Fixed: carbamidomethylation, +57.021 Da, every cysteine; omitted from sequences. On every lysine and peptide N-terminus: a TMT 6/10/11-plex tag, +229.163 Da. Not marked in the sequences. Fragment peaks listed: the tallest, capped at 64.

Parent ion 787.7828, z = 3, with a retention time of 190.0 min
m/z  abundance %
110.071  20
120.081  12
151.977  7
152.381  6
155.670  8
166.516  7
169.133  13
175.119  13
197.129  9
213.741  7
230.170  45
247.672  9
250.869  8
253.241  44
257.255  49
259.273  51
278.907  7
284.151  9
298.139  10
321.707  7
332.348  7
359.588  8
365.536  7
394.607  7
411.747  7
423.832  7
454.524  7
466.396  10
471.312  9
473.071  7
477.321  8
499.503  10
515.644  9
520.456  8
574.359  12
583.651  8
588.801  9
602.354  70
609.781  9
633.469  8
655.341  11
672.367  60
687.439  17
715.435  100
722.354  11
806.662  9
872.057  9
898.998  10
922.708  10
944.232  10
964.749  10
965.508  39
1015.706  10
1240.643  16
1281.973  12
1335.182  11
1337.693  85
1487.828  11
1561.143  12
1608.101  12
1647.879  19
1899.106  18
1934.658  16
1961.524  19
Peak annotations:
  175.119 y1
  672.367 y6
  965.508 y9
  1240.643 y12
  1337.693 y13
  471.312 b3
  602.354 b4
  715.435 b5
  655.341 y6-NH3
  574.359 a4
  687.439 a5
  298.139 PEA internal
  110.071 Imm-H
  120.081 Imm-F
  230.170 whole tag
Assignment: ALGMIPVLPGFAGHVPEALSR (confidence 0.90)
Elemental formula: C106[13C]4H178N27[15N]O27S
Matched intensity: 47%
Neutral mass: 2360.327 Da

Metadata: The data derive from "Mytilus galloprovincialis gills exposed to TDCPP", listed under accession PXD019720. Derived from Mytilus galloprovincialis. Experimental condition: run type: fraction series; material: gills; mixed conditions: control, solvent control (acetone) and TDCPP 10 µg/L at 7 and 28 days; extract: high pH reversed-phase peptide fraction; fraction: fraction 8. Proteins were cut into peptides with trypsin. The mass spectrometer used for acquisition was LTQ Orbitrap Elite.